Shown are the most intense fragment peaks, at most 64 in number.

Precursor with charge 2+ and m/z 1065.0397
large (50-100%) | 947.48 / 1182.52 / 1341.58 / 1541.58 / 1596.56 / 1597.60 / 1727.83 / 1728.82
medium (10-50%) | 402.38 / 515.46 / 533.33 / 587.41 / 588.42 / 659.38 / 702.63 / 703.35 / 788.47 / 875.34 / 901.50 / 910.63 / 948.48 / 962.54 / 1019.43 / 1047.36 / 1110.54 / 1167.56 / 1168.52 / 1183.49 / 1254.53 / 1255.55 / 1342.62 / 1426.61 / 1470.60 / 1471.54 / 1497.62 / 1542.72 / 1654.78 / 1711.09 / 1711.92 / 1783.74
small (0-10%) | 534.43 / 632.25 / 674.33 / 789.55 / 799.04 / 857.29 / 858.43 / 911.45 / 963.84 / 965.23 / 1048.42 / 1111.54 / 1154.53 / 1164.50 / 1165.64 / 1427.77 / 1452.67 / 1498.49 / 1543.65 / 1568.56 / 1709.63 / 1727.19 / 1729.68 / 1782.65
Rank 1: KAFAGIAESSGYPFAVMPSAK (0.99)
Cleavages seen: 14 of 20; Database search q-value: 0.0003; Neutral mass: 2128.065 Da; Residues the ladder does not order: K1-F3, P13-F14, P18-K21
Assigned peaks:
y9	947.48
b12	1182.52
b17	1727.83
b16	1596.56
y13	1341.58
y15	1541.58
b17 isotope	1728.82
b16 isotope	1597.60
y11	1167.56
y4	402.38
y15 isotope	1542.72
y5	533.33
y14	1470.60
y12	1254.53
y9 isotope	948.48
y13 isotope	1342.62
b12 isotope	1183.49
b6	588.42
b8	788.47
y17	1711.92
b15	1497.62
y10	1110.54
b10	962.54
y14 isotope	1471.54
b9	875.34
b7	659.38
y12 isotope	1255.55
y11 isotope	1168.52
y16	1654.78
b14	1426.61
b11	1019.43
y7	703.35
y18 isotope	1783.74
y5 isotope	534.43
y18	1782.65
y10 isotope	1111.54
y6	632.25
a12	1154.53
b9-NH3	858.43
b8 isotope	789.55
b14 isotope	1427.77
b15 isotope	1498.49
b16++	799.04
b9-H2O	857.29
b12-H2O	1164.50
y14-H2O	1452.67
b17-H2O	1709.63

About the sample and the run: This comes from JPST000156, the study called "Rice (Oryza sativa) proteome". Organism(s): Oryza sativa. Experimental condition: material: undifferentiated cultured cells; extract: tryptic digest. Digestion protease: trypsin. Mass spectrometer: LTQ Orbitrap. Fragment m/z values are accurate only to about 0.5.